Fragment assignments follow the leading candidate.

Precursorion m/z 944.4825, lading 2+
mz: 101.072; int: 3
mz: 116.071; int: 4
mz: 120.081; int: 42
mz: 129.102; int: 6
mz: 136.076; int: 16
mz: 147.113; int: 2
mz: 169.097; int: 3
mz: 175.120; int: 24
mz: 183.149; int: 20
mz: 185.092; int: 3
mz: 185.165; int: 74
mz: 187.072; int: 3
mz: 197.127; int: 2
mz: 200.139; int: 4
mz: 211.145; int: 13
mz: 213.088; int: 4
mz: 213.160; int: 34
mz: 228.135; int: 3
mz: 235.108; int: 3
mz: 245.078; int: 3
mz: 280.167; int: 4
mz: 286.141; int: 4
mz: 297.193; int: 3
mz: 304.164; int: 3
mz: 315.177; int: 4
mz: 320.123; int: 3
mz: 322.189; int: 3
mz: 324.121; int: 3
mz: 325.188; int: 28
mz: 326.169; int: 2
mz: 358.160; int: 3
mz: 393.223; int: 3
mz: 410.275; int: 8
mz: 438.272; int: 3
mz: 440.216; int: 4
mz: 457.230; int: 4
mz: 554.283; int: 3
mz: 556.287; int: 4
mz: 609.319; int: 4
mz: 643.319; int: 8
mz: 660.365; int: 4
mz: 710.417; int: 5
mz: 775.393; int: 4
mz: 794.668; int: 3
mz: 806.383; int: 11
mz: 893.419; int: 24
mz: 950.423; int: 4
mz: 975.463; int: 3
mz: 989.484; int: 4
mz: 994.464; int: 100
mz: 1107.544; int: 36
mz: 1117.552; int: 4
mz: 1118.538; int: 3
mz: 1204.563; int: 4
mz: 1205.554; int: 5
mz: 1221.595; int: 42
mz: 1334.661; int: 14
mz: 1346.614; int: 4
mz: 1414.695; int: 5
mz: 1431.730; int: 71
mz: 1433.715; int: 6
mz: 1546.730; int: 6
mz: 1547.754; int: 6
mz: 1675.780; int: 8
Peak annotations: y8 at 994.46, a2 at 185.17, y12 at 1431.73, F immonium at 120.08, y10 at 1221.60, y9 at 1107.54, b2 at 213.16, PLN internal at 325.19, y7 at 893.42, y1 at 175.12, PL-28 internal at 183.15, Y immonium at 136.08, y11 at 1334.66, PL internal at 211.15, y6 at 806.38, y5 at 643.32, y14 at 1675.78, y13 at 1546.73, y12-17 at 1414.70, y10-17 at 1204.56, LN-28 internal at 200.14, b4 at 457.23, DP internal at 213.09, y4 at 556.29, DPLN internal at 440.22, LN internal at 228.14, DP-28 internal at 185.09, YA internal at 235.11, PLNI internal at 438.27, IED internal at 358.16, y2 at 322.19, b5 at 554.28, ED internal at 245.08, y3 at 393.22, DPL internal at 326.17
Top hit: VIEDPLNITSYSYAFR
How sure: 99%
PTMs: none
Calculated monoisotopic mass: 1886.9414 Da
Mass error: +4.8 ppm
Backbone bonds with an ion: 14 of 15
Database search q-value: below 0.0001
Source protein: Solute-binding protein family 3/N-terminal domain-containing protein (HMPREF9195_01310, A0AA87TET8)
Protein positions: 220-235
Precursor neutral mass: 1886.950 Da

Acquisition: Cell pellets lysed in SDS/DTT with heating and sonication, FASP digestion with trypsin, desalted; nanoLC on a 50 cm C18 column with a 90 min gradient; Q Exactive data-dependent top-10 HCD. Sample conditions: material: cell pellet. Digestion of the proteins employed trypsin. Acquisition was done on Q Exactive.